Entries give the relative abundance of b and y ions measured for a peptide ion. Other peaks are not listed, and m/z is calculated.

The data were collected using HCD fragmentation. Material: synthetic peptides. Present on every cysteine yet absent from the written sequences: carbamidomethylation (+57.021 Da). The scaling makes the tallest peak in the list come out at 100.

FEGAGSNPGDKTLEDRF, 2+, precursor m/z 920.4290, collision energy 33
(166.0863, 1) <y1>
(277.1183, 20) <b2>
(322.1874, 34) <y2>
(334.1397, 36) <b3>
(405.1768, 6) <b4>
(437.2143, 22) <y3>
(462.1983, 3) <b5>
(512.2589, 1) <y8^2>
(540.7697, 2) <y9^2>
(549.2303, 3) <b6>
(566.2569, 14) <y4>
(589.2960, 37) <y10^2>
(637.8042, 5) <b13^2>
(663.2733, 6) <b7>
(679.3409, 14) <y5>
(689.8335, 5) <y12^2>
(718.3442, 15) <y13^2>
(753.8628, 8) <y14^2>
(780.3887, 23) <y6>
(782.3735, 32) <y15^2>
(837.8895, 5) <b16^2>
(846.8948, 17) <y16^2>
(908.4836, 37) <y7>
(932.3745, 2) <b10>
(1023.5106, 10) <y8>
(1080.5320, 15) <y9>
(1177.5848, 100) <y10>
(1274.6012, 7) <b13>
(1291.6277, 14) <y11>
(1378.6598, 7) <y12>
(1403.6438, 1) <b14>
(1435.6812, 15) <y13>
(1506.7183, 2) <y14>
(1518.6707, 1) <b15>
(1563.7397, 8) <y15>

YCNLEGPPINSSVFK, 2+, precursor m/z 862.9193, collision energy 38
(147.1128, 21) <y1>
(294.1812, 31) <y2>
(324.1013, 100) <b2>
(393.2496, 5) <y3>
(438.1442, 38) <b3>
(480.2816, 16) <y4>
(551.2283, 4) <b4>
(567.3137, 23) <y5>
(681.3566, 26) <y6>
(891.4935, 21) <y8>
(988.5462, 53) <y9>
(1045.5676, 45) <y10>
(1174.6102, 19) <y11>
(1287.6943, 4) <y12>

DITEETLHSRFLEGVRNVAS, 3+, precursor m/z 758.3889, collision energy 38
(106.0499, 5) <y1>
(177.0870, 6) <y2>
(229.1183, 43) <b2>
(330.1660, 12) <b3>
(390.1983, 4) <y4>
(546.2958, 6) <y10^2>
(546.2994, 6) <y5>
(624.3464, 8) <y11^2>
(667.8624, 26) <y12^2>
(702.3893, 37) <y7>
(736.3918, 45) <y13^2>
(792.9339, 25) <y14^2>
(831.4319, 12) <y8>
(843.4577, 58) <y15^2>
(907.9790, 63) <y16^2>
(944.5160, 9) <y9>
(972.5003, 50) <y17^2>
(1023.0242, 100) <y18^2>
(1091.5844, 16) <y10>

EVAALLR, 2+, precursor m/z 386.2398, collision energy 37
(175.1190, 75) <y1>
(229.1183, 6) <b2>
(236.6657, 1) <y4^2>
(272.1843, 3) <y5^2>
(288.2030, 40) <y2>
(300.1554, 1) <b3>
(371.1925, 1) <b4>
(401.2871, 63) <y3>
(472.3242, 63) <y4>
(543.3613, 100) <y5>
(642.4297, 3) <y6>